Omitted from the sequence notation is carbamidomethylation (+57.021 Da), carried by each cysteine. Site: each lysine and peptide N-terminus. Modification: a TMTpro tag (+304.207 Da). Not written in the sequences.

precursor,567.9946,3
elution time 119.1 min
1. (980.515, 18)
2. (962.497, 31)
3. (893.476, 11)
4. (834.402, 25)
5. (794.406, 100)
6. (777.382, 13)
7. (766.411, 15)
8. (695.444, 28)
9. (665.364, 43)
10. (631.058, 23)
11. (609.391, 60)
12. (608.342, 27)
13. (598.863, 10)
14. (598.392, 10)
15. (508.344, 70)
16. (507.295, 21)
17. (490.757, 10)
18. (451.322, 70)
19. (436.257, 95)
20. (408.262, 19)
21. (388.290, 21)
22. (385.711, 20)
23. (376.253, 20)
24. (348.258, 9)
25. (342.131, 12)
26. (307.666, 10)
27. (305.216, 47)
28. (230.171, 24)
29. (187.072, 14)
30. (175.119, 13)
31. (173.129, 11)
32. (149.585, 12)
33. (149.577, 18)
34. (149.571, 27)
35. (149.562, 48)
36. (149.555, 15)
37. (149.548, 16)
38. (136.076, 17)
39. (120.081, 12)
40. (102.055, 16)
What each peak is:
- y1 +K, 451.322
- y2 +G, 508.344
- y3 +T, 609.391
- b1 +A, 376.253
- b2 +M, 507.295
- b3 +T, 608.342
- b4 +G, 665.364
- b5 +E, 794.406
- b6 +V, 893.476
- b7 +S, 980.515
- b7-H2O, 962.497
- a1, 348.258
- a5, 766.411
- GE internal, 187.072
- E immonium, 102.055
- cleaved tag, 305.216
Best match: AMTGEVSLTGK
P(correct): 0.99
Modifications: only the fixed ones | Molecular formula: C61[13C]14H130N14[15N]4O23S | Error: -0.5 ppm | Cleavages seen: 10 of 10 | From protein: Lon protease homolog, mitochondrial (Lonp1, Q8CGK3) | Position in protein: 867-877 | Measured neutral mass: 1700.962 Da | Order not fixed by the main ion series: none

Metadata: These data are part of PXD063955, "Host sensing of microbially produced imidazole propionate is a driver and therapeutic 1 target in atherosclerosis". Source organism: Mus musculus. The peptides result from digestion with trypsin. Acquired on Orbitrap Fusion with HCD.